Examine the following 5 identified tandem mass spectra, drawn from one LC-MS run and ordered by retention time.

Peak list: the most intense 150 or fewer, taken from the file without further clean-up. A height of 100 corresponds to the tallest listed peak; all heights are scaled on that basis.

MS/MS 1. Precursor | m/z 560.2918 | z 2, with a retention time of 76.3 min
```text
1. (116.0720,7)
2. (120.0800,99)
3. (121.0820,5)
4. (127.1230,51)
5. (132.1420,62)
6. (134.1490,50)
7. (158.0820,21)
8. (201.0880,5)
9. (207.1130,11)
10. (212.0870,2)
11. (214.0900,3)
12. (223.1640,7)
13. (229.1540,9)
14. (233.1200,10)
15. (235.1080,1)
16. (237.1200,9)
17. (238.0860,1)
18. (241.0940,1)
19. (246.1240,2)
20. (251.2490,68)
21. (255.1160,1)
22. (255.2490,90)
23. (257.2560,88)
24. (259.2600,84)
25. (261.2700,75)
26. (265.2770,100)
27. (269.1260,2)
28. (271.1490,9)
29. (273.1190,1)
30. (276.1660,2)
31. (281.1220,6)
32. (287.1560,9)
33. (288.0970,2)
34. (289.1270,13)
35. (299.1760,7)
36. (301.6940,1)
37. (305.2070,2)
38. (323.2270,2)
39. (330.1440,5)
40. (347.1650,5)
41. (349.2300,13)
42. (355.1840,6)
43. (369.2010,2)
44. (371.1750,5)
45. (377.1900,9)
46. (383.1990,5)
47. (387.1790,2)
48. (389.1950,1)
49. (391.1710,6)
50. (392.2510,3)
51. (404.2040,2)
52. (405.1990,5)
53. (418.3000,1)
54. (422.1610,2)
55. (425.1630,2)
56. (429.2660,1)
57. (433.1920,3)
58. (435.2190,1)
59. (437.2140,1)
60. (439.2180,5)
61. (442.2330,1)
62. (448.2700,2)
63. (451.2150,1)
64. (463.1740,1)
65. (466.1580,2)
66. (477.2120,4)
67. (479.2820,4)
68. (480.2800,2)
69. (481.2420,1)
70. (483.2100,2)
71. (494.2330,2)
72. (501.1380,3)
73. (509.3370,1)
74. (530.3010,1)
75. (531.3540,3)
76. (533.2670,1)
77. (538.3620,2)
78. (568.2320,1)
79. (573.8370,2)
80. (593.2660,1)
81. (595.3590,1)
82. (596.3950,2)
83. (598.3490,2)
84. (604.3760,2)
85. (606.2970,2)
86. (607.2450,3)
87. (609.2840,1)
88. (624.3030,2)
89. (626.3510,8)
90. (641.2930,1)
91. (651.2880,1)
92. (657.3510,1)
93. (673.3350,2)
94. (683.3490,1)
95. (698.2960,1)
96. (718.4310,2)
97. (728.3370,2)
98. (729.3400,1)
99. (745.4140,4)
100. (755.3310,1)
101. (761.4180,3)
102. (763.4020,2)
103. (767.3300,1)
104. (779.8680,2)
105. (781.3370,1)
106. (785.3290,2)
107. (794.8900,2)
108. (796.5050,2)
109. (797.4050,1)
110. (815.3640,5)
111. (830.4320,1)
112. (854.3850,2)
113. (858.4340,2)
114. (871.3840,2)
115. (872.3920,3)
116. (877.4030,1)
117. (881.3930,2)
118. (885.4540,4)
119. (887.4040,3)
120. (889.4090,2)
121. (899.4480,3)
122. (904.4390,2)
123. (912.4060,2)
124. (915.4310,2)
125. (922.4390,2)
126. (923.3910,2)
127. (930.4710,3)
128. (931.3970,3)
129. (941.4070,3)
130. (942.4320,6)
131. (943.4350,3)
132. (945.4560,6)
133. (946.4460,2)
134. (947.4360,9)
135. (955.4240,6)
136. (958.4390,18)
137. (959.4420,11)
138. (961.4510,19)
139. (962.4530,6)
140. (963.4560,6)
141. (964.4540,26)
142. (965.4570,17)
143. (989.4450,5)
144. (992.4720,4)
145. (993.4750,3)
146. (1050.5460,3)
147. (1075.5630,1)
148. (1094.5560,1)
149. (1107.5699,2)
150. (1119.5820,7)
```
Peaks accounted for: 347.1650 (y3), 494.2330 (y4), 641.2930 (y5), 728.3370 (y6), 392.2510 (b1), 479.2820 (b2), 626.3510 (b3), 830.4320 (b5), 945.4560 (b6), 273.1190 (y2-NH3), 330.1440 (y3-NH3), 477.2120 (y4-NH3), 598.3490 (a3), 1119.5820 (parent), 120.0800 (F immonium), 127.1230 (tag reporter), 132.1420 (tag reporter), 134.1490 (tag reporter), 121.0820 (F immonium M+1), 729.3400 (y6 M+1)
Candidate sequences:
- [+304.2071]-SSFFGDR [0.90]

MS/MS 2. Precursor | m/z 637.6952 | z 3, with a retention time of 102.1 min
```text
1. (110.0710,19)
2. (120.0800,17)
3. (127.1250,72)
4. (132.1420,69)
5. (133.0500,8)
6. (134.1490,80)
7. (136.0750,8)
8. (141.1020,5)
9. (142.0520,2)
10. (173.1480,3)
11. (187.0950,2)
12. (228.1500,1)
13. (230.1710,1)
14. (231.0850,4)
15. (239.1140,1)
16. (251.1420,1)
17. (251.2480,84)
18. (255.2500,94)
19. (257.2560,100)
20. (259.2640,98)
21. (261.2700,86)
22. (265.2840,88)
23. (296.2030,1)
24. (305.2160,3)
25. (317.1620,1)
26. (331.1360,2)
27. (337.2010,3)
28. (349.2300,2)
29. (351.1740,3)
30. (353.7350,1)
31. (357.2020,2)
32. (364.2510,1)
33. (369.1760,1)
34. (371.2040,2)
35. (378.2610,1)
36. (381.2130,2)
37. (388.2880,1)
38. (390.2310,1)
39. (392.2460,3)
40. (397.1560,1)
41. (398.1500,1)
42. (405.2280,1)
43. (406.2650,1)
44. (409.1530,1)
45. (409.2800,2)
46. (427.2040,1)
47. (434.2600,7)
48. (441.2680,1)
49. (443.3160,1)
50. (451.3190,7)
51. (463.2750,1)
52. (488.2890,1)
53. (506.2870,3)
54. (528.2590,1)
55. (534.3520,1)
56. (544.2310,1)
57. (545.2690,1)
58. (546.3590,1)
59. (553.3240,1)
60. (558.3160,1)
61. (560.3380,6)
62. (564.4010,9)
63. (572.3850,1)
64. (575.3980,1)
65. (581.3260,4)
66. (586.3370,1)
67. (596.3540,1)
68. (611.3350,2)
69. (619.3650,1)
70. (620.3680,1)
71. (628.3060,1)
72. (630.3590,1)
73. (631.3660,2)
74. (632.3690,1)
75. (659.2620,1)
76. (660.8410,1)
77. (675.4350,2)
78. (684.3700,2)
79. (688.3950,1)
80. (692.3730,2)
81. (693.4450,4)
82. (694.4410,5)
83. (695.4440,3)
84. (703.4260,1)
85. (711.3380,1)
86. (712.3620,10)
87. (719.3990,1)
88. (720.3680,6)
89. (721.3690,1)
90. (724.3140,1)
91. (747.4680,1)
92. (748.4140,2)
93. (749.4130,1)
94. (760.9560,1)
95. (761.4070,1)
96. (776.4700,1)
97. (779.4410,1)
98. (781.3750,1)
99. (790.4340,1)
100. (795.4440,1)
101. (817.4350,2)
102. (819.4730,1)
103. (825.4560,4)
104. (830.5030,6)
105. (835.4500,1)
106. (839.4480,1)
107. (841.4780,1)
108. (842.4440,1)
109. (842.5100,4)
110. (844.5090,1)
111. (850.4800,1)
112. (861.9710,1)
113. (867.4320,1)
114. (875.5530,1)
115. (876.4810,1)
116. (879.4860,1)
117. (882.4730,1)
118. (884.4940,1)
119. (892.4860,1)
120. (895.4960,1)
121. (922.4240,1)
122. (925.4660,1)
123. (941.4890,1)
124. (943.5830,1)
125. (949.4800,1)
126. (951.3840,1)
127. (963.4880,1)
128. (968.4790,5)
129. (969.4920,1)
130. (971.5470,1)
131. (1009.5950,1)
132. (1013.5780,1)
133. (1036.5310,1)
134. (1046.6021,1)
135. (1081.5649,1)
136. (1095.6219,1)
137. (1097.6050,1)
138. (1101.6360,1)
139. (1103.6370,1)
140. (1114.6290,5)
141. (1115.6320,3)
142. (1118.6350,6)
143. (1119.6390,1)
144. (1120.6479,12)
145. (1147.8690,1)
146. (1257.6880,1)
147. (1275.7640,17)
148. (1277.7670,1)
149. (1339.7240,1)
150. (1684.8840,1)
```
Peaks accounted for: 451.3190 (y1), 564.4010 (y2), 693.4450 (y3), 830.5030 (y4), 943.5830 (y5), 596.3540 (y7(2+)), 392.2460 (b1), 560.3380 (b3), 720.3680 (b4), 867.4320 (b5), 968.4790 (b6), 1081.5649 (b7), 675.4350 (y3-H2O), 364.2510 (a1), 692.3730 (a4), 110.0710 (H immonium), 120.0800 (F immonium), 305.2160 (intact tag), 127.1250 (tag reporter), 132.1420 (tag reporter), 134.1490 (tag reporter), 721.3690 (b4 M+1)
Candidate sequences:
- [+304.2071]-SPAC[+57.0215]FTLHELK[+304.2071] [0.90]

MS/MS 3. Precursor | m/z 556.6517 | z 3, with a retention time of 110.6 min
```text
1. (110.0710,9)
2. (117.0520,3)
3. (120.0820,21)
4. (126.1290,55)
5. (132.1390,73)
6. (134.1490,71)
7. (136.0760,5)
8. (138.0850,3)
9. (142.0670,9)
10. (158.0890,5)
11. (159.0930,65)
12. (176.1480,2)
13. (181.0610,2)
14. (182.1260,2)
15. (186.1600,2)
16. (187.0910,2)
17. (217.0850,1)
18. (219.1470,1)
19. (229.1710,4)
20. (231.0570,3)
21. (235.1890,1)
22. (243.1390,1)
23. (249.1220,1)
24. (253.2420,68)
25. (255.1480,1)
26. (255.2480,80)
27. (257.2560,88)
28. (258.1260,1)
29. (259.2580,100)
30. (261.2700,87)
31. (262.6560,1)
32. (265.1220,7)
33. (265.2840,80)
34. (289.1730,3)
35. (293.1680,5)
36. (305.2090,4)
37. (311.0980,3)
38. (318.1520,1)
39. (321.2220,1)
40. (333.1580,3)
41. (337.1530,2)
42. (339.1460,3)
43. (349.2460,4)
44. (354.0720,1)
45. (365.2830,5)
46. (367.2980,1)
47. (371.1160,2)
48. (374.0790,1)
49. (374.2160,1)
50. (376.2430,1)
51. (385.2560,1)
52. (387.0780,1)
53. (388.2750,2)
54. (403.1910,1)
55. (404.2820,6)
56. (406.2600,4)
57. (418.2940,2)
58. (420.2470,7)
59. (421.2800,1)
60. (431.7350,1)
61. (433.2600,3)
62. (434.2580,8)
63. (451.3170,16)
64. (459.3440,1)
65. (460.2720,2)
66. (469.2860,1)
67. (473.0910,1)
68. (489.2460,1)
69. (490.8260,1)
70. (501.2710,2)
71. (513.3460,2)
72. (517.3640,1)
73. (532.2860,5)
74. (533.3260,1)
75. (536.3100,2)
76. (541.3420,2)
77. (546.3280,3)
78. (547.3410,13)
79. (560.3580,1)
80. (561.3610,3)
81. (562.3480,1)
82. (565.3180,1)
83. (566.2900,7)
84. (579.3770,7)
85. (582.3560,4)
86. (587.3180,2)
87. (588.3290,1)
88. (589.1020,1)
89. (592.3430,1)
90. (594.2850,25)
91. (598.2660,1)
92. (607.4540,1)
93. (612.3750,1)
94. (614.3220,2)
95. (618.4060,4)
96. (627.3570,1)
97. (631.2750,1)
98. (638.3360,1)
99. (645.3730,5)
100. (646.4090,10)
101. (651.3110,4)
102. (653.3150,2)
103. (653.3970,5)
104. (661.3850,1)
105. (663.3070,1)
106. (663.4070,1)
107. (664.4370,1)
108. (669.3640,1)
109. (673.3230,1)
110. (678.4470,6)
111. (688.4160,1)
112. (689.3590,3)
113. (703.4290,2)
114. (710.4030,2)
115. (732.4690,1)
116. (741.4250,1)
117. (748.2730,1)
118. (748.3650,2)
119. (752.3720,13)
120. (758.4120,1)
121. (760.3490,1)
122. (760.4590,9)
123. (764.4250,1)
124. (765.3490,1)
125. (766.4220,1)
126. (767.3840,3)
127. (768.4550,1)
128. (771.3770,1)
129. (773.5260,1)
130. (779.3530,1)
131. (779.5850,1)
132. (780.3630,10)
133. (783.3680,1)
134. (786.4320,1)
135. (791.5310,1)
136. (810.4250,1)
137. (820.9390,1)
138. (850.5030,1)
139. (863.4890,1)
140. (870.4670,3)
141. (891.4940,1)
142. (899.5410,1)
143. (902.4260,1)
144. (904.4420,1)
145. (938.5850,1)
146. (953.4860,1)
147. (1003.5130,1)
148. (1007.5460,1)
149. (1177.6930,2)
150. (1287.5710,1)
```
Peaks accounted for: 451.3170 (y1), 579.3770 (y2), 678.4470 (y3), 791.5310 (y4), 434.2580 (b1), 594.2850 (b2), 780.3630 (b3), 562.3480 (y2-NH3), 406.2600 (a1), 566.2900 (a2), 752.3720 (a3), 159.0930 (W immonium), 126.1290 (tag reporter), 132.1390 (tag reporter), 134.1490 (tag reporter)
Candidate sequences:
- [+304.2071]-EC[+57.0215]WPLVQK[+304.2071] [0.98]

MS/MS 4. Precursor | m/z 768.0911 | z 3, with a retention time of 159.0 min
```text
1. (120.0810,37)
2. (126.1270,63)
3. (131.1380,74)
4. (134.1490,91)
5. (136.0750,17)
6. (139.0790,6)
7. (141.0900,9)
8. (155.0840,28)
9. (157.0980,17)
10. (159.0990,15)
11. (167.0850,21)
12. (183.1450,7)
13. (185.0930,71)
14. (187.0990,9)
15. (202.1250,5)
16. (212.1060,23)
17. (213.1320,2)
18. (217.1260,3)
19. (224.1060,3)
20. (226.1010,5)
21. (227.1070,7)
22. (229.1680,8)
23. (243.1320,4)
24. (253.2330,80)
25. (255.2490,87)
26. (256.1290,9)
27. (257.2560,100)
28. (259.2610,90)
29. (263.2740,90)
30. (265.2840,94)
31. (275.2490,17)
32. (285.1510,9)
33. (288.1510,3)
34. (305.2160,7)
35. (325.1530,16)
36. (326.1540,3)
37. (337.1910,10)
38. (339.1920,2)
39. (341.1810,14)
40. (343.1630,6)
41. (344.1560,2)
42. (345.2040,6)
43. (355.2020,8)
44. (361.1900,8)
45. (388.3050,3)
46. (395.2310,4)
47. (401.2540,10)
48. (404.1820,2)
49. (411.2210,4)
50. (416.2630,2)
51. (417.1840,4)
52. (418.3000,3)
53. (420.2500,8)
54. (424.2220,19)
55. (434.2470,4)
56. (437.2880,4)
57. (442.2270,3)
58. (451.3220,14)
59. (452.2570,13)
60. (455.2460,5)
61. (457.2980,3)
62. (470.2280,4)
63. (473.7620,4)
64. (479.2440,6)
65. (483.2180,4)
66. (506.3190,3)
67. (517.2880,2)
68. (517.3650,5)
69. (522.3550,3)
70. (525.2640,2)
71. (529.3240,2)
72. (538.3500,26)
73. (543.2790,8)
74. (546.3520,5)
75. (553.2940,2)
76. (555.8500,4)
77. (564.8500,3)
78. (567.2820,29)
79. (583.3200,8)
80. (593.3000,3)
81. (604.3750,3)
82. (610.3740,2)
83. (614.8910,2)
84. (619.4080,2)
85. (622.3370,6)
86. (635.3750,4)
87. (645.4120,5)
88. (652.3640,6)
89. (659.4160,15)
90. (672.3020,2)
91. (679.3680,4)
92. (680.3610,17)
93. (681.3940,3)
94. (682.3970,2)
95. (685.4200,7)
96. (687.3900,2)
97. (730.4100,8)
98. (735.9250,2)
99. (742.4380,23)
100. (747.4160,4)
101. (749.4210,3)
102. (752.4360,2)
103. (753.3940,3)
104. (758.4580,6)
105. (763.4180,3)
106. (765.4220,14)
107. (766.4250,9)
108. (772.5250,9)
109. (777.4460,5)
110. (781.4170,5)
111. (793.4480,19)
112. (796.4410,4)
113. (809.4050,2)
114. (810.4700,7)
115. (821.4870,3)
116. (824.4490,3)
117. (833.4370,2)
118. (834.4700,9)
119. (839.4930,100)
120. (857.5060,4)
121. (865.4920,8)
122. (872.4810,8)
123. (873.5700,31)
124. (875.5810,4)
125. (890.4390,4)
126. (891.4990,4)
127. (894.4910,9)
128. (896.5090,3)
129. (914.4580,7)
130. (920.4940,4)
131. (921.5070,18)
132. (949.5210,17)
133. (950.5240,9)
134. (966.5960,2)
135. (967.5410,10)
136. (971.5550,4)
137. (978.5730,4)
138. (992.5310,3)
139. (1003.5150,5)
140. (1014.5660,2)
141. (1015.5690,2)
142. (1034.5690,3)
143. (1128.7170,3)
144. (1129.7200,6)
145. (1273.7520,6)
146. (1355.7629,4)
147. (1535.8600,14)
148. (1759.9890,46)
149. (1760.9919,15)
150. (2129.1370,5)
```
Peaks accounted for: 451.3220 (y1), 538.3500 (y2), 685.4200 (y3), 742.4380 (y4), 839.4930 (y5), 420.2500 (y5(2+)), 967.5410 (y6), 1759.9890 (y14), 730.4100 (y19(3+)), 185.0930 (b2), 256.1290 (b3), 343.1630 (b4), 442.2270 (b5), 543.2790 (b6), 821.4870 (y5-H2O), 971.5550 (y16-H2O(2+)), 325.1530 (b4-H2O), 424.2220 (b5-H2O), 525.2640 (b6-H2O), 157.0980 (a2), 395.2310 (VTPP internal), 120.0810 (F immonium), 305.2160 (intact tag), 126.1270 (tag reporter), 131.1380 (tag reporter), 134.1490 (tag reporter), 326.1540 (b4-H2O M+1), 1760.9919 (y14 M+1)
Candidate sequences:
- [+42.0106]-AAASVTPPGSLDLLQPGFSK[+304.2071] [0.99]
Further peaks fit a co-eluting peptide: [+304.2071]-QLLLTPSAVVIVEDAK[+304.2071] (3+), giving 522.3550 (y2), 766.4250 (y4), 772.5250 (b4), 865.4920 (y5), 873.5700 (b5), 978.5730 (y6)

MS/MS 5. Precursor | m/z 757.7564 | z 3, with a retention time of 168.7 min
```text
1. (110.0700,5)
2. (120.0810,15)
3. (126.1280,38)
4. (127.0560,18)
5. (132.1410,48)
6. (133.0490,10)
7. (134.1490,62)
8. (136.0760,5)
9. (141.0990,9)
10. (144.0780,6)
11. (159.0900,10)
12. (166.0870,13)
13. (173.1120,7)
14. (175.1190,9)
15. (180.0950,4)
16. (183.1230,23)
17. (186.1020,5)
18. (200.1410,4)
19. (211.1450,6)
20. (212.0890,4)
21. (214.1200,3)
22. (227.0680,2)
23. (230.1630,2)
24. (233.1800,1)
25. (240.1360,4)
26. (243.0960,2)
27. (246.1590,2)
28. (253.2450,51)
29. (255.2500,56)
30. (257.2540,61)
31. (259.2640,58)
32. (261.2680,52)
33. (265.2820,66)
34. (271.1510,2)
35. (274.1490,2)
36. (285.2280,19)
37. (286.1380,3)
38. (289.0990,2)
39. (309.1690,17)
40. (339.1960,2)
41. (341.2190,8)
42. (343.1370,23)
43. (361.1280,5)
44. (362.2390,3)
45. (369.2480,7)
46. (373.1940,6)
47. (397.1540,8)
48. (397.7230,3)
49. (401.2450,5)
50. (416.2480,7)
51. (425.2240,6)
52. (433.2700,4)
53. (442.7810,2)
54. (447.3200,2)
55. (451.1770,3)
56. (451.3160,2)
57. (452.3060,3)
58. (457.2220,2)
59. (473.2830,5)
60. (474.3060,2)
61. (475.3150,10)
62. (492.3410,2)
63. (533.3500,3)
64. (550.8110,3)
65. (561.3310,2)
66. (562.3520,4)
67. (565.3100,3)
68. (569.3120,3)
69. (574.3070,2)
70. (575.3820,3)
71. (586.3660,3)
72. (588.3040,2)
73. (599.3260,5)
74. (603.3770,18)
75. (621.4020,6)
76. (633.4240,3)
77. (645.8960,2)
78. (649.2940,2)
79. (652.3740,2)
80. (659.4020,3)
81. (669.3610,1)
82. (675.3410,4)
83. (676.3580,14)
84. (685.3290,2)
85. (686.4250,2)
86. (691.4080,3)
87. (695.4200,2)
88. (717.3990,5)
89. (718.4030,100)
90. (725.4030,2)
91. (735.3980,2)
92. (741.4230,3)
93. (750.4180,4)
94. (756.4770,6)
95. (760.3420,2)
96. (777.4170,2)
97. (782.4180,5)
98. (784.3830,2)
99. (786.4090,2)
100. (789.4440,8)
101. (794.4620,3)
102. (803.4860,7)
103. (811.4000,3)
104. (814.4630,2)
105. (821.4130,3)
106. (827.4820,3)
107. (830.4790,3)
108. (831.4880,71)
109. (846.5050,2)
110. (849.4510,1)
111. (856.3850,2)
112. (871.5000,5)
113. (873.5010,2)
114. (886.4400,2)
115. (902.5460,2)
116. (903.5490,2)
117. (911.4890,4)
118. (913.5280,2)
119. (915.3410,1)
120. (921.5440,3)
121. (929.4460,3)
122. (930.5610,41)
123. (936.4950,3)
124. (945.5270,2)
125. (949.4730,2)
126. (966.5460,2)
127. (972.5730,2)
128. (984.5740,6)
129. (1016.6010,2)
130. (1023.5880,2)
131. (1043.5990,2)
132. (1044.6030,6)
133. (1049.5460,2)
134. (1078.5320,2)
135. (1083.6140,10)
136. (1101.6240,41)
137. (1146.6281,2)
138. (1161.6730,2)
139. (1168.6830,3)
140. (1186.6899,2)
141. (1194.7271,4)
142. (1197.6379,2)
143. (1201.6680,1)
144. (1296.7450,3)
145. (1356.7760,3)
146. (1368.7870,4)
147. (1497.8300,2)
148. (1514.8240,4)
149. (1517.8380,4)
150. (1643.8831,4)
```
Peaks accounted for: 175.1190 (y1), 473.2830 (y4), 586.3660 (y5), 871.5000 (y8), 984.5740 (y9), 1194.7271 (y11), 433.2700 (b1), 561.3310 (b2), 676.3580 (b3), 789.4440 (b4), 949.4730 (b5), 911.4890 (y16-NH3(2+)), 126.1280 (tag reporter), 132.1410 (tag reporter), 134.1490 (tag reporter)
Candidate sequences:
- [+304.2071]-QQDLC[+57.0215]QPLLDAVLANIR [0.90]

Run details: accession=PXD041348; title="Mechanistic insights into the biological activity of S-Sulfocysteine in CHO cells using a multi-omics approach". Species: Cricetulus griseus. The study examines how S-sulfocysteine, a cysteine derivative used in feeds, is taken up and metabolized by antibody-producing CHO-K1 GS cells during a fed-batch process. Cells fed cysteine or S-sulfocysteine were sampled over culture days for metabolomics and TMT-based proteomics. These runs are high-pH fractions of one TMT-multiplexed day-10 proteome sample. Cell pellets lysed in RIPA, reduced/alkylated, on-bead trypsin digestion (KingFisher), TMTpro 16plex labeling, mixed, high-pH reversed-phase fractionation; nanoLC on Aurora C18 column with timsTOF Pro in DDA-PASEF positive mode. Experimental condition: run type: fraction series; strain: CHO-K1 GS; material: cells; extract: tryptic peptides, high pH reversed-phase fraction; fraction: fraction 3. The sample was digested using trypsin. These spectra were measured on timsTOF Pro.